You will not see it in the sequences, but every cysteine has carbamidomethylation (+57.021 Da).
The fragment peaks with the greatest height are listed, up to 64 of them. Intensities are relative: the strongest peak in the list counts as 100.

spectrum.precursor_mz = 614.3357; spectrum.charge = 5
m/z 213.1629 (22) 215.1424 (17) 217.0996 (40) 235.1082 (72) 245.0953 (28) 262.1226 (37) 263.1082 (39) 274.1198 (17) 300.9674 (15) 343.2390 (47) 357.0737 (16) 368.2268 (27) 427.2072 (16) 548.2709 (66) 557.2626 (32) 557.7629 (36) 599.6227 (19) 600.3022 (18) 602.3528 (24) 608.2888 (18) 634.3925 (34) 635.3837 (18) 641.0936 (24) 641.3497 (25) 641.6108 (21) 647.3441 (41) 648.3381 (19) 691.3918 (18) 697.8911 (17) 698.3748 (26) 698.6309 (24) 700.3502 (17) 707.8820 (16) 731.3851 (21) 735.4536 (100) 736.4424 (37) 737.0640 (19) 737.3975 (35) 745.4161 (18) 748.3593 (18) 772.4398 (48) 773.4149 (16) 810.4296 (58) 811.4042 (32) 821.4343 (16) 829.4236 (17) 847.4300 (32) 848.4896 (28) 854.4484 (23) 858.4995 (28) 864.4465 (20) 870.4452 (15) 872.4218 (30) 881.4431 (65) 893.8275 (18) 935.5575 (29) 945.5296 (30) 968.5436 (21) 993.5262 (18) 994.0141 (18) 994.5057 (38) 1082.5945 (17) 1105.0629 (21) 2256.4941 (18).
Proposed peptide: FNQVEIKPEMIGHYLGEFSITYKPVK
Estimated confidence: 90%
Calculated monoisotopic mass: 3066.5889 Da
Error: +17.3 ppm
Explained intensity: 24%
Cleavages seen: 8 of 25
From protein: Small ribosomal subunit protein uS19 (RPS15, P62841)
Taxon: Homo sapiens
Residues whose order the peaks leave open: F1-N2, Q3-I6, P8-Y14, L15-F18, S19-I20, Y22-K23, P24-K26
Fragment annotation: 735.4536 [y6], 343.2390 [y3], 262.1226 [b2], 737.3975 [y19^3+ isotope], 634.3925 [y5], 935.5575 [y8], 245.0953 [b2-NH3], 368.2268 [y6^2+], 731.3851 [b6], 1105.0629 [y19^2+], 737.0640 [y19^3+], 600.3022 [b10-NH3^2+], 691.3918 [y12^2+]

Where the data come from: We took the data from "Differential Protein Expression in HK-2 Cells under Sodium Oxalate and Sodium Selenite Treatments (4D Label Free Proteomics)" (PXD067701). Sampled organism(s): Homo sapiens. The peptides come from proteins digested with trypsin. The instrument was Q Exactive, and the fragmentation method was HCD.